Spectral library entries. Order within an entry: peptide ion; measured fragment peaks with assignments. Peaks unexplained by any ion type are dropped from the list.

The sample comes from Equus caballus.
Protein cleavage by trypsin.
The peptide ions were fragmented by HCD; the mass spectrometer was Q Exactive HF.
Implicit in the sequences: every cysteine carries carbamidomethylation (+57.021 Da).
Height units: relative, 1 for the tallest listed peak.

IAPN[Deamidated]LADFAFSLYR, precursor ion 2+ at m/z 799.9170
(120.08 0.415)(F immonium) (136.08 0.327)(Y immonium) (141.10 0.059)(AP-28 internal) (157.13 0.187)(a2) (169.10 0.062)(AP internal) (173.13 0.065)(SL-28 internal) (175.12 0.305)(y1) (185.09 0.167)(PN[Deamidated]-28 internal)
(185.13 0.155)(b2) (201.12 0.122)(SL internal) (213.09 0.646)(PN[Deamidated] internal) (300.16 0.066)(N[Deamidated]LA internal) (326.17 0.340)(PN[Deamidated]L internal) (338.18 0.098)(y2) (369.22 0.073)(a4) (397.21 0.163)(b4)
(511.26 0.069)(FSLY internal) (512.24 0.169)(PN[Deamidated]LAD internal) (538.31 0.203)(y4) (685.37 0.331)(y5) (707.86 0.301)(y12^2) (743.38 0.056)(y13^2) (756.41 0.445)(y6) (903.47 0.642)(y7)
(1018.50 0.919)(y8) (1089.54 1.000)(y9) (1202.63 0.537)(y10) (1317.66 0.416)(y11) (1414.71 0.354)(y12)
Confidence in the match: 0.98

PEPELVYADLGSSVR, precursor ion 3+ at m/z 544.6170
(136.08 1.000)(Y immonium) (143.12 0.023)(LG-28 internal) (158.09 0.021)(y1-17) (171.11 0.022)(LG internal) (175.12 0.125)(y1) (187.07 0.023)(AD internal) (199.11 0.072)(a2) (201.12 0.105)(DL-28 internal)
(207.11 0.093)(YA-28 internal) (227.10 0.292)(b2) (229.12 0.024)(DL internal) (235.11 0.096)(YA internal) (257.16 0.025)(y2-17) (263.14 0.021)(VY internal) (274.19 0.024)(y2) (324.16 0.023)(b3)
(340.19 0.327)(PEL internal) (350.14 0.171)(YAD internal) (361.22 0.074)(y3) (439.26 0.178)(PELV internal) (448.25 0.150)(y4) (453.20 0.134)(b4) (487.26 0.052)(y5-18) (488.25 0.027)(y5-17)
(505.27 0.957)(y5) (538.29 0.061)(a5) (566.29 0.325)(b5) (602.32 0.037)(PELVY internal) (618.36 0.305)(y6) (637.36 0.077)(a6) (647.34 0.029)(b6-18) (665.35 0.462)(b6)
(715.38 0.031)(y7-18) (733.39 0.415)(y7) (786.41 0.036)(y8-18) (804.42 0.235)(y8) (828.42 0.087)(b7) (967.49 0.155)(y9) (1014.48 0.094)(b9)
Confidence in the match: 0.99

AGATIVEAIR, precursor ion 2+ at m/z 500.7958
(72.08 0.450)(V immonium) (74.06 0.079)(T immonium) (84.05 0.191)(E-18 immonium) (86.10 1.000)(L/I immonium) (101.07 0.110)(a2) (102.06 0.209)(E immonium) (129.07 0.253)(b2) (145.10 0.052)(AT-28 internal)
(155.08 0.192)(AT-18 internal) (158.09 0.097)(y1-17) (173.09 0.085)(AT internal) (175.12 0.502)(y1) (185.13 0.048)(AI internal) (187.15 0.318)(TI-28 internal) (197.13 0.103)(TI-18 internal) (200.10 0.180)(b3)
(212.10 0.064)(GAT-18 internal) (215.14 0.187)(TI internal) (230.12 0.051)(GAT internal) (283.14 0.232)(b4-18) (288.20 0.049)(y2) (301.15 0.117)(b4) (359.24 0.140)(y3) (396.23 0.087)(b5-18)
(427.76 0.053)(y8-18^2) (456.27 0.052)(y9-18^2) (488.28 0.297)(y4) (587.35 0.831)(y5) (700.44 0.410)(y6) (801.48 0.249)(y7) (872.53 0.047)(y8)
Confidence in the match: 0.99

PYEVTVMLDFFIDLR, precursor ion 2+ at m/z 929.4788
(136.08 0.382)(Y immonium) (173.13 0.087)(VT-28 internal) (175.12 0.301)(y1) (201.12 0.178)(VT internal) (233.13 0.657)(a2) (261.13 0.507)(b2) (288.20 0.600)(y2) (293.11 0.107)(YE internal)
(312.16 0.100)(EVT-18 internal) (330.17 0.072)(EVT internal) (390.17 1.000)(b3) (403.23 0.087)(y3) (429.24 0.099)(EVTV internal) (461.24 0.104)(a4) (489.24 0.281)(b4) (572.28 0.249)(b5-18)
(590.29 0.112)(b5) (671.35 0.143)(b6-18) (689.35 0.085)(b6) (810.45 0.353)(y6) (925.48 0.230)(y7) (1038.56 0.374)(y8) (1169.61 0.738)(y9) (1268.68 0.416)(y10)
(1351.71 0.089)(y11-18) (1369.73 0.747)(y11) (1468.80 0.326)(y12) (1597.83 0.263)(y13)
Confidence in the match: 0.99